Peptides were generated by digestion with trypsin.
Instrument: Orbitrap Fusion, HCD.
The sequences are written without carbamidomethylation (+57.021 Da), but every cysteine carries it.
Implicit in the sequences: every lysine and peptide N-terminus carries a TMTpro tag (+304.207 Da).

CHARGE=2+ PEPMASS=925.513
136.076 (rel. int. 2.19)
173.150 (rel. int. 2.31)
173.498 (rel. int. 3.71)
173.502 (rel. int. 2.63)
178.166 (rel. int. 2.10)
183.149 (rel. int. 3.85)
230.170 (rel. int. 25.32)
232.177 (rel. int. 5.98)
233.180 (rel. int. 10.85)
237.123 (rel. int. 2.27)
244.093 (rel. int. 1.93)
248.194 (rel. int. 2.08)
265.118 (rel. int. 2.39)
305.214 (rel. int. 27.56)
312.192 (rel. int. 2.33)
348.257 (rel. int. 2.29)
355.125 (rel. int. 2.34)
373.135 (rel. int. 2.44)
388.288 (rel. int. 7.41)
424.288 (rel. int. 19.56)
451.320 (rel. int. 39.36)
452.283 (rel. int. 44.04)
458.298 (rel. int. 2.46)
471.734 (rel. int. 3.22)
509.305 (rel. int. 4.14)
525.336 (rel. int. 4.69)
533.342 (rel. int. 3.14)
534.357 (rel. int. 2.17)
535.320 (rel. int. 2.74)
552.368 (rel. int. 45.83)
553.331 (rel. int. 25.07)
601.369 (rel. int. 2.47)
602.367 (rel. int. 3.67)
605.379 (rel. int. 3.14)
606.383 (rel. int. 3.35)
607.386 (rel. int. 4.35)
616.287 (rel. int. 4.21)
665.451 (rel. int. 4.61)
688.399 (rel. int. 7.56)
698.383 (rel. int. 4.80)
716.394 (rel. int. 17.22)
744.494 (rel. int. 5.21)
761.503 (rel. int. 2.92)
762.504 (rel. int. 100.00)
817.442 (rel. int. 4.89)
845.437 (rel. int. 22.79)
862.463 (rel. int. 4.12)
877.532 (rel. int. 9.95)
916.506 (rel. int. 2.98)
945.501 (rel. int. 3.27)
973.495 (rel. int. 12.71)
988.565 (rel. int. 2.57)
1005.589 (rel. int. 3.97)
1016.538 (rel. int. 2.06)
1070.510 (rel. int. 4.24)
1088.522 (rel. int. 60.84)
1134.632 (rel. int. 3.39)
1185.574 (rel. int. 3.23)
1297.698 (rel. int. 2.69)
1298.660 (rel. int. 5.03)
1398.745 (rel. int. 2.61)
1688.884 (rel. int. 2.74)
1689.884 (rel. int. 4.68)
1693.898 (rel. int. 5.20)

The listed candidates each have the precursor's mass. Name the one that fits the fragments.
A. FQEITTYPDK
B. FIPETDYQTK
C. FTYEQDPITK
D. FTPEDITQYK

Selected: C, FTYEQDPITK.

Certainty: 0.99
Ions assigned: 762.504 (y4+) | 1088.522 (b6+) | 552.368 (y2+) | 452.283 (b1+) | 451.320 (y1+) | 305.214 (tag ion) | 553.331 (b2+) | 845.437 (b4+) | 424.288 (a1+) | 716.394 (b3+) | 973.495 (b5+) | 877.532 (y5+) | 688.399 (a3+) | 744.494 (y4-H2O+) | 1298.660 (b8+) | 817.442 (a4+) | 698.383 (b3-H2O+) | 525.336 (a2+) | 665.451 (y3+) | 1070.510 (b6-H2O+) | 1005.589 (y6+) | 1134.632 (y7+) | 945.501 (a5+) | 1185.574 (b7+) | 916.506 (prec-H2O++) | 535.320 (b2-H2O+) | 1297.698 (y8+) | 1398.745 (y9+) | 988.565 (y6-NH3+) | 373.135 (internal-EQD) | 265.118 (internal-TY) | 355.125 (internal-EQD-H2O) | 312.192 (internal-PIT) | 237.123 (internal-TY-CO) | 136.076 (immonium Y) | 534.357 (y2-H2O+) | 244.093 (internal-QD)